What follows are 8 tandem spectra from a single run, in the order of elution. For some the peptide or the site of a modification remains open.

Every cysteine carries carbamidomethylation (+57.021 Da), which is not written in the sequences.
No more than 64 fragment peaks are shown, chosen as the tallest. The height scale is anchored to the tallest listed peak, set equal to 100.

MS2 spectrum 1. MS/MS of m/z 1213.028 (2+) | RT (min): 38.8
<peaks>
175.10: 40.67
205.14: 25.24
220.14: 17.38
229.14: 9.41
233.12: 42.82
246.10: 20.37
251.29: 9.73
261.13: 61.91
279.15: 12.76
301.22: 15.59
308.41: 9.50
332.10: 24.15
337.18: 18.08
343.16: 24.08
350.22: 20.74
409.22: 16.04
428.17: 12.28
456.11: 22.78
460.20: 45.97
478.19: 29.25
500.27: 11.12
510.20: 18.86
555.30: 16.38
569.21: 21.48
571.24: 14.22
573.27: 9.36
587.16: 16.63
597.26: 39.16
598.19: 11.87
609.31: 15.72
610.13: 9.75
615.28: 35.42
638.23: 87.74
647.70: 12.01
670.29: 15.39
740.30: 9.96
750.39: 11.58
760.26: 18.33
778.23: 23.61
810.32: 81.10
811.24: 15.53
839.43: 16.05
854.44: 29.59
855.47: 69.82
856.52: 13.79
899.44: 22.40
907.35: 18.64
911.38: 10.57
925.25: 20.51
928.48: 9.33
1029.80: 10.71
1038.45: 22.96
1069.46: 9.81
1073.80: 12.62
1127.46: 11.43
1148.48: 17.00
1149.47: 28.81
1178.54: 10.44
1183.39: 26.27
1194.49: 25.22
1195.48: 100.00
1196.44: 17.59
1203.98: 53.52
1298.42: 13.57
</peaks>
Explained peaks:
- y1, 175.10
- y2, 246.10
- y3, 409.22
- y4, 510.20
- y5, 638.23
- y7, 810.32
- y10, 1069.46
- y11, 1183.39
- y12, 1298.42
- y18(2+), 1038.45
- b2, 279.15
- b3, 350.22
- b4, 478.19
- b5, 615.28
- b6, 778.23
- b9, 1127.46
- y2-NH3, 229.14
- b2-H2O, 261.13
- b3-H2O, 332.10
- b4-H2O, 460.20
- b5-H2O, 597.26
- b6-H2O, 760.26
- a5, 587.16
- a6, 750.39
- b7-H2O or y8-H2O, 907.35
- y8 or b7, 925.25
- p-H2O(2+), 1203.98
- y7 13C, 811.24
Candidates, best first:
1. [Acetyl]-VHAQHYFSDDNGSDGDKTYAR, fairly high
Intensity explained: 52%

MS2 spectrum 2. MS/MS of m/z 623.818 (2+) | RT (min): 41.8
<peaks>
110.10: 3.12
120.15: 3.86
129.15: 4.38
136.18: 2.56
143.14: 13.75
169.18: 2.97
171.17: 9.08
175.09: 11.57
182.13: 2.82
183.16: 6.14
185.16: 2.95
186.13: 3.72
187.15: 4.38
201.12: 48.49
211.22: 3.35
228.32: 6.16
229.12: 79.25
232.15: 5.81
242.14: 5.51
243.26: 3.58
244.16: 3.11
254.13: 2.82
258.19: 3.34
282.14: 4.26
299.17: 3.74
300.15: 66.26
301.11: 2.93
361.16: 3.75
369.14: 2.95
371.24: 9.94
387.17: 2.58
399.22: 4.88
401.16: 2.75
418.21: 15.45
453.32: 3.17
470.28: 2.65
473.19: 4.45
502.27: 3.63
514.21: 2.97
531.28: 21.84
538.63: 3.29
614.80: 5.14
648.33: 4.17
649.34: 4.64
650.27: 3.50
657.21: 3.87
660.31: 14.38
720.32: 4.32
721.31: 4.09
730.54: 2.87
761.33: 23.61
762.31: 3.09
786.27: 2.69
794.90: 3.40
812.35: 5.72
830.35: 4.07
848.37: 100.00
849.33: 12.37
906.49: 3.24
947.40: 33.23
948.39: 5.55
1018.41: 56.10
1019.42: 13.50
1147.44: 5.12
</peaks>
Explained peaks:
- y1, 175.09
- y3, 361.16
- y4, 418.21
- y5, 531.28
- y6, 660.31
- y7, 761.33
- y8, 848.37
- y9, 947.40
- y10, 1018.41
- y11, 1147.44
- b2, 229.12
- b3, 300.15
- b4, 399.22
- y4-NH3, 401.16
- y5-NH3, 514.21
- y8-H2O, 830.35
- b2-H2O, 211.22
- b3-H2O, 282.14
- b8-NH3, 812.35
- a2, 201.12
- a4, 371.24
- p-H2O(2+), 614.80
- y7 13C, 762.31
- y8 13C, 849.33
- y9 13C, 948.39
- y10 13C, 1019.42
Candidates, best first:
1. VQ[Deamidated]AVSTELGGER, high
Intensity explained: 78%

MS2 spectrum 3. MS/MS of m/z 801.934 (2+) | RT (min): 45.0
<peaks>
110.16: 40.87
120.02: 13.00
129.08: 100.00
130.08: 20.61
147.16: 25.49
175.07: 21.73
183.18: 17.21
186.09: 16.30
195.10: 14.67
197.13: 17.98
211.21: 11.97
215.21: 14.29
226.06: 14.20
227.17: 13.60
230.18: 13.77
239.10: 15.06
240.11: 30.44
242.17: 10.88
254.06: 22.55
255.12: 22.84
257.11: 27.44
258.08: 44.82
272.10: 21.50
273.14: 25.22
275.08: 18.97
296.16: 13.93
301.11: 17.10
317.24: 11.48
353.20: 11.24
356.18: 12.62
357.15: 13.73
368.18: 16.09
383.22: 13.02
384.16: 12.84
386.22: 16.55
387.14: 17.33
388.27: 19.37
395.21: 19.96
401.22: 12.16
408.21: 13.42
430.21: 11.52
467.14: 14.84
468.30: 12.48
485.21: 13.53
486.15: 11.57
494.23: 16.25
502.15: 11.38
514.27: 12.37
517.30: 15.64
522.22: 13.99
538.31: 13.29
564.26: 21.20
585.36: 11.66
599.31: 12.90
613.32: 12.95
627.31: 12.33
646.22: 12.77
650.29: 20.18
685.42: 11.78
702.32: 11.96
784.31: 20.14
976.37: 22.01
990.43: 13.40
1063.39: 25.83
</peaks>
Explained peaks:
- y1, 147.16
- y2, 275.08
- y3, 388.27
- y4, 517.30
- y5, 646.22
- y8, 976.37
- b2, 272.10
- b3, 401.22
- b4, 514.27
- b5, 627.31
- y1-H2O, 129.08
- y2-H2O, 257.11
- y2-NH3, 258.08
- b2-H2O, 254.06
- b2-NH3, 255.12
- b3-H2O, 383.22
- a5, 599.31
Candidates, best first:
1. KE[Methyl]ELLTTQEELQK, medium
2. KEE[Methyl]LLTTQEELQK, very low

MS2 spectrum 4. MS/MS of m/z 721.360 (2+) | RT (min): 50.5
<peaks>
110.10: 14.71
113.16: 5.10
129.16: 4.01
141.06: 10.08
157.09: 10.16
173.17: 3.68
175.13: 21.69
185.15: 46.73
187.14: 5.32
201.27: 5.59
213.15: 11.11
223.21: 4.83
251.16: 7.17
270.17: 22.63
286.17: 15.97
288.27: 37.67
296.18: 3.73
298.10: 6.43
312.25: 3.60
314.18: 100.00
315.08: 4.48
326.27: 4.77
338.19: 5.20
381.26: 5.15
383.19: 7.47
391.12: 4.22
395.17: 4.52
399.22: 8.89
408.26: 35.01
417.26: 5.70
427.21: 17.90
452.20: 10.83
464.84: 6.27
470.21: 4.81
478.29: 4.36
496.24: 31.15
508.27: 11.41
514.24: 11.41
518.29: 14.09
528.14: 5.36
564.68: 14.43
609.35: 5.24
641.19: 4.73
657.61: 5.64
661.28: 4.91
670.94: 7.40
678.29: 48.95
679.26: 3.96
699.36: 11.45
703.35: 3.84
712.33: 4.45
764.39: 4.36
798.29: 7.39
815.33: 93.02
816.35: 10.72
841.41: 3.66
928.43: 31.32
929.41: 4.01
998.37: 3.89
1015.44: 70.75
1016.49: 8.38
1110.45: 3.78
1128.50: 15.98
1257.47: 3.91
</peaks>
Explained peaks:
- y1, 175.13
- y2, 288.27
- y3, 417.26
- y4, 518.29
- y5, 678.29
- y6, 815.33
- y6(2+), 408.26
- y7, 928.43
- y7(2+), 464.84
- y8, 1015.44
- y8(2+), 508.27
- y9, 1128.50
- y9(2+), 564.68
- y10, 1257.47
- b2, 185.15
- b3, 314.18
- b4, 427.21
- b5, 514.24
- b7, 764.39
- y2-H2O, 270.17
- y5-NH3, 661.28
- y6-NH3, 798.29
- y8-NH3, 998.37
- b3-H2O, 296.18
- b5-H2O, 496.24
- b6-H2O, 609.35
- a3, 286.17
- a2 or y1-H2O, 157.09
- a4 or y3-H2O, 399.22
- p-H2O(2+), 712.33
- imm. H, 110.10
- y5 13C, 679.26
- y6 13C, 816.35
- y7 13C, 929.41
- y8 13C, 1016.49
Candidates, best first:
1. [Delta:H(2)C(2)]-TGELSIHCTELR, fairly high
Intensity explained: 82%

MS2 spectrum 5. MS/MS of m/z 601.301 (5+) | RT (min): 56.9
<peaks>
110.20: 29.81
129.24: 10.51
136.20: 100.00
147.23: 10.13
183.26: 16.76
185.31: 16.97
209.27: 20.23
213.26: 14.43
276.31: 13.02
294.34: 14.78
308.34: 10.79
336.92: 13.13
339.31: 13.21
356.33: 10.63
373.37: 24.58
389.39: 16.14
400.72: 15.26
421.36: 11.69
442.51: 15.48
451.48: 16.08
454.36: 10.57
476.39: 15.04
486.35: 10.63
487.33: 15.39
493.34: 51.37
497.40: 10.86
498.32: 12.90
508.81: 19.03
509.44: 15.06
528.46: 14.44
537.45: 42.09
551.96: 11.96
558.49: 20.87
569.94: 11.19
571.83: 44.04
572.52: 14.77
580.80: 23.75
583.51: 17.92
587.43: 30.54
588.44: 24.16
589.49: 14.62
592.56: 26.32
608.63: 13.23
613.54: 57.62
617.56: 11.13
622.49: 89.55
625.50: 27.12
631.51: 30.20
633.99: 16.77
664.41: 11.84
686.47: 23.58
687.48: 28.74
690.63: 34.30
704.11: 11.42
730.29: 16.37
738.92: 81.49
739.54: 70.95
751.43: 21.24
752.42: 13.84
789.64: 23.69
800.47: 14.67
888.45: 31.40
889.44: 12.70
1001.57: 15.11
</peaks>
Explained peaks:
- y1, 147.23
- y2, 294.34
- y6, 664.41
- y7, 751.43
- y8, 888.45
- y9, 1001.57
- y10(2+), 569.94
- y11(2+), 633.99
- y12(2+), 690.63
- y13(2+), 738.92
- y13(3+), 493.34
- y14(2+), 789.64
- b2, 209.27
- b3, 308.34
- b4, 421.36
- b5, 558.49
- b6(2+), 336.92
- b7, 800.47
- b8(2+), 451.48
- b9(2+), 508.81
- b10(2+), 537.45
- b12(2+), 631.51
- y1-H2O, 129.24
- y2-H2O, 276.31
- b13-H2O(2+), 704.11
- imm. H, 110.20
- imm. Y, 136.20
- y8 13C, 889.44
Candidates, best first:
1. HAVIHNQTN[Deamidated]GSTYTPLQHIHSGQGQFK isolated at M+1, fairly high
Intensity explained: 46%

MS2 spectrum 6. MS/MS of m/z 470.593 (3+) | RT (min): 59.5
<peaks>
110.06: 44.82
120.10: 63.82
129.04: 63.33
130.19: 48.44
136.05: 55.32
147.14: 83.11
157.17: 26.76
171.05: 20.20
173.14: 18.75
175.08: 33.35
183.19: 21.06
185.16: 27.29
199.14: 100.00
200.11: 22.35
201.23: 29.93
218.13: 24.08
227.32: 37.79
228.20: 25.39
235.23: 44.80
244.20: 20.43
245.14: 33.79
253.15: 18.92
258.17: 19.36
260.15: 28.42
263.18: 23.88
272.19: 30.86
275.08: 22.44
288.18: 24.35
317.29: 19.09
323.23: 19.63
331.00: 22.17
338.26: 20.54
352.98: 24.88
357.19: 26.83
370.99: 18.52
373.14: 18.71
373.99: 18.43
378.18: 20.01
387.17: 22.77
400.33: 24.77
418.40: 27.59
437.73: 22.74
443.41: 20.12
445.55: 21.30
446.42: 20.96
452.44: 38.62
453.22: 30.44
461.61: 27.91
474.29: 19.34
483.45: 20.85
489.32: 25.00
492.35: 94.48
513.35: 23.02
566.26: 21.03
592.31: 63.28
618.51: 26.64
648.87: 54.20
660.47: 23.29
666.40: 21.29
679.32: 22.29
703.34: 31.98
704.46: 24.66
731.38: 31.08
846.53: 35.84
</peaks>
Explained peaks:
- y1, 147.14
- y2, 260.15
- y4, 418.40
- y5, 489.32
- y6, 618.51
- y7, 731.38
- y8, 846.53
- y9(2+), 492.35
- y11(2+), 592.31
- y12(2+), 648.87
- b2, 227.32
- b6, 679.32
- b8(2+), 461.61
- y4-H2O, 400.33
- a2, 199.14
- imm. H, 110.06
Candidates, best first:
1. LLAEHN[Deamidated]LEASAIK, high
Intensity explained: 36%

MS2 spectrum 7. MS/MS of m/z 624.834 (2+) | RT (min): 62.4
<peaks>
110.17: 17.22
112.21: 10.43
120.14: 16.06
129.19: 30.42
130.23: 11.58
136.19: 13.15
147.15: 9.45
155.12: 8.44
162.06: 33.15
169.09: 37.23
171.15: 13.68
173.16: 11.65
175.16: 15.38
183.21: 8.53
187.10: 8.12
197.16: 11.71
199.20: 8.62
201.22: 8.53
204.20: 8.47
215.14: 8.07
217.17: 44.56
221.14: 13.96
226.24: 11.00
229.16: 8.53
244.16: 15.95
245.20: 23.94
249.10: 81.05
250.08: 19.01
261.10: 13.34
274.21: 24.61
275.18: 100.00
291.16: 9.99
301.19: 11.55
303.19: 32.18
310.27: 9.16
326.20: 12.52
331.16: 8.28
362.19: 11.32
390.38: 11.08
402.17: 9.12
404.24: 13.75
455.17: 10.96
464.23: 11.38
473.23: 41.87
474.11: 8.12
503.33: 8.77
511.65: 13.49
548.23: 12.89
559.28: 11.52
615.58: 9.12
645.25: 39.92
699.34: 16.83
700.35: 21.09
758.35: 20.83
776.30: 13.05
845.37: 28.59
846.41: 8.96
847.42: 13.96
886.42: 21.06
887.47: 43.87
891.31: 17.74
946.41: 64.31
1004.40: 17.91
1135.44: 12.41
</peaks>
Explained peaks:
- y1, 175.16
- y3, 331.16
- y4, 402.17
- y5, 473.23
- y7, 645.25
- y9, 845.37
- y10, 946.41
- b2, 303.19
- b3, 404.24
- b7, 776.30
- b8, 847.42
- y5-H2O, 455.17
- a2, 275.18
- y8 or b7-H2O, 758.35
- y5 13C, 474.11
- y9 13C, 846.41
Candidates, best first:
1. [Delta:H(2)C(2)]-LYTSLGDAAVGR, fairly high
Intensity explained: 35%

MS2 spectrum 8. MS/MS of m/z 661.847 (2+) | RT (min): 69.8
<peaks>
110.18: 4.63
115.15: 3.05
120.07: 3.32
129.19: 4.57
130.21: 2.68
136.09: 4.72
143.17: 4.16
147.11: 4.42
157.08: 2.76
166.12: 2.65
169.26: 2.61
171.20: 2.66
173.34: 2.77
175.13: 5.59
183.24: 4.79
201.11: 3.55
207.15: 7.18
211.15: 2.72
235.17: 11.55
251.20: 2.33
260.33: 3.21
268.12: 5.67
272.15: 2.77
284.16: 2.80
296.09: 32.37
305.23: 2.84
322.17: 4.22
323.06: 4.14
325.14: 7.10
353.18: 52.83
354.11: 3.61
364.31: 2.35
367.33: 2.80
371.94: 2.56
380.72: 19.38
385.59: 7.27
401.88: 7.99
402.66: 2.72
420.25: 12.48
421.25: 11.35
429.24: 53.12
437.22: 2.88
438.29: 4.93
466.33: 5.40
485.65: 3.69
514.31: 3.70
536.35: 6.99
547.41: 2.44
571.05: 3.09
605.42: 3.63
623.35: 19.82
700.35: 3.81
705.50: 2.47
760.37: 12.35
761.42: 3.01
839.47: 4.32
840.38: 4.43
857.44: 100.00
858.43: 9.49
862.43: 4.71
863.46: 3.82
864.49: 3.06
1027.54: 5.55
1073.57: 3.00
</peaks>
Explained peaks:
- y1, 175.13
- y2, 322.17
- y3, 421.25
- y4, 536.35
- y5, 623.35
- y6, 760.37
- y6(2+), 380.72
- y7, 857.44
- y7(2+), 429.24
- y9, 1027.54
- y9(2+), 514.31
- b3, 296.09
- b4, 353.18
- b5, 466.33
- b7, 700.35
- y1-H2O, 157.08
- y2-NH3, 305.23
- y7-H2O, 839.47
- y7-NH3, 840.38
- y7-H2O(2+), 420.25
- a3, 268.12
- a4, 325.14
- a5, 438.29
- imm. H, 110.18
- imm. F, 120.07
- b4 13C, 354.11
- y6 13C, 761.42
- y7 13C, 858.43
Candidates, best first:
1. [Glu->pyro-Glu]-EALGLPHSDVFR, medium

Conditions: Taxonomy: Salmonella phage SPN3US. Experimental condition: material: cells; medium: M9CA medium with glucose. Digested with trypsin. Acquired on Orbitrap Fusion Lumos. Low-resolution MS/MS; allow 0.5 m/z on fragment masses.